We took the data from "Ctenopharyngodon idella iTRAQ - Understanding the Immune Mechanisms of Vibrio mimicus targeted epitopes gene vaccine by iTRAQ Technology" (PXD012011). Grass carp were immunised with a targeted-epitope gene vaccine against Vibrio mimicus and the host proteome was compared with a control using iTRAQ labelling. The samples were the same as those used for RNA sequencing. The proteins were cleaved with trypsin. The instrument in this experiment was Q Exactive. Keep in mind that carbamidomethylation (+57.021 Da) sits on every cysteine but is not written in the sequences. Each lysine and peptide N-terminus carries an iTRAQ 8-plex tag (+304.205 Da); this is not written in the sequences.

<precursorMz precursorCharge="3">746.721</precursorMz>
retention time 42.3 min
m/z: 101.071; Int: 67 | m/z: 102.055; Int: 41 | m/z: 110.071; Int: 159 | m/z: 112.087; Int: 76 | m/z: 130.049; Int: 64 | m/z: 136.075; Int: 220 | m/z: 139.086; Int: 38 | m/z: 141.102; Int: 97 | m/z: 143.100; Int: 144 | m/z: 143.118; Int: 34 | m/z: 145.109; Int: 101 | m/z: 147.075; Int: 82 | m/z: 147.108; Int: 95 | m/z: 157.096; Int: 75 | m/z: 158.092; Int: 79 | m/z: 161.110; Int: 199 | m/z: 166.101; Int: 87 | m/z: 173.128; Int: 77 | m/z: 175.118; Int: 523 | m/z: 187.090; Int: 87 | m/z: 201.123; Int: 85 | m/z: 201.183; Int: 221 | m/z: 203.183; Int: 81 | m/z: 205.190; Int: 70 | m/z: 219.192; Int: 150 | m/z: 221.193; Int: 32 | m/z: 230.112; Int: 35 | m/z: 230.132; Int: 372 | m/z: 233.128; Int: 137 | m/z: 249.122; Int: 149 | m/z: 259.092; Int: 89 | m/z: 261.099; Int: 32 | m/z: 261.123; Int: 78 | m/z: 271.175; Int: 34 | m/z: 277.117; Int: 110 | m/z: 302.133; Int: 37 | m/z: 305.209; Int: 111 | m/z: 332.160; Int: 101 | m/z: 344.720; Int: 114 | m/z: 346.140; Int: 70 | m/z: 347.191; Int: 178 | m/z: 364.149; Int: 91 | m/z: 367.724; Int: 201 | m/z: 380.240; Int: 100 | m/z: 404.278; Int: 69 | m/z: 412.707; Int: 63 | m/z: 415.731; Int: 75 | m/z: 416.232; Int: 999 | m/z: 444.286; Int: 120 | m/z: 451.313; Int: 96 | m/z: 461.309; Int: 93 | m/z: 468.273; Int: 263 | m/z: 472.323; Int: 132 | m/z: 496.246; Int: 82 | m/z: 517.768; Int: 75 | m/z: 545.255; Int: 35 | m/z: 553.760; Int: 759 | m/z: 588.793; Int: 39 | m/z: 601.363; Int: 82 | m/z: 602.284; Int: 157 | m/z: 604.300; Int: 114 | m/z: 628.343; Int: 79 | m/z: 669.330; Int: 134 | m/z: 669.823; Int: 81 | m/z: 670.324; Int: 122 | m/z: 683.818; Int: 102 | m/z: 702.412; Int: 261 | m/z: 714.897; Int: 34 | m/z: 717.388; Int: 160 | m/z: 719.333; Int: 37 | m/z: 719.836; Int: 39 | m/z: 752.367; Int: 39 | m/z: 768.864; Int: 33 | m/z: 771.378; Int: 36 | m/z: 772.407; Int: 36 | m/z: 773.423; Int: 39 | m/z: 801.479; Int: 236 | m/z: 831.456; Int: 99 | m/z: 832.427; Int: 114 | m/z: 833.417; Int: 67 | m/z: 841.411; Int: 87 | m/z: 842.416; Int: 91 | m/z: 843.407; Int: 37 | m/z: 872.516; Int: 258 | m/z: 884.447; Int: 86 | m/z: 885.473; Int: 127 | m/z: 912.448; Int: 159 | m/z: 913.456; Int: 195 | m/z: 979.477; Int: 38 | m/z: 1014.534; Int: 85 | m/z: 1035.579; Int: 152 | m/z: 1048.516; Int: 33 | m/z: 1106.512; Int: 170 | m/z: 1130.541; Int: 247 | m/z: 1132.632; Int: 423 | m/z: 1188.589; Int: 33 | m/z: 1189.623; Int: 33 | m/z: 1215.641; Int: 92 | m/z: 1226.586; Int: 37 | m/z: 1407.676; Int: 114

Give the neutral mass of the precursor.
Taking the proton mass 1.00728 off the m/z and then multiplying by 3 gives 2237.141 Da.

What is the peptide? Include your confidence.
RPSAN(deam)CDPYAVTEALIR (near certain, 98%)

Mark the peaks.
175.118 is y1 +R | 472.323 is y4 +ALI | 601.363 is y5 +E | 702.412 is y6 +T | 801.479 is y7 +V | 872.516 is y8 +A | 1035.579 is y9 +Y | 1132.632 is y10 +P | 1407.676 is y12 +CD | 461.309 is b1 +R | 831.456 is b5 | 416.232 is b5²⁺ | 496.246 is b6²⁺ +C | 1106.512 is b7 +D | 553.760 is b7²⁺ | 602.284 is b8²⁺ +P | 683.818 is b9²⁺ +Y | 719.333 is b10²⁺ +A | 768.864 is b11²⁺ +V | 158.092 is y1-NH3 | 271.175 is y2-NH3 | 545.255 is b7-NH3²⁺ | 173.128 is VT-CO internal | 201.123 is VT internal | 233.128 is PY-CO internal | 261.123 is PY internal | 302.133 is TEA internal | 332.160 is PYA internal | 102.055 is immonium E | 112.087 is immonium R-NH3 | 136.075 is immonium Y | 305.209 is tag ion | 719.836 is b10²⁺ 13C

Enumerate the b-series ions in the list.
b1, b5, b6, b7, b8, b9, b10 and b11.

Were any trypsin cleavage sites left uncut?
No missed sites.

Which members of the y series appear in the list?
y1, y4, y5, y6, y7, y8, y9, y10 and y12.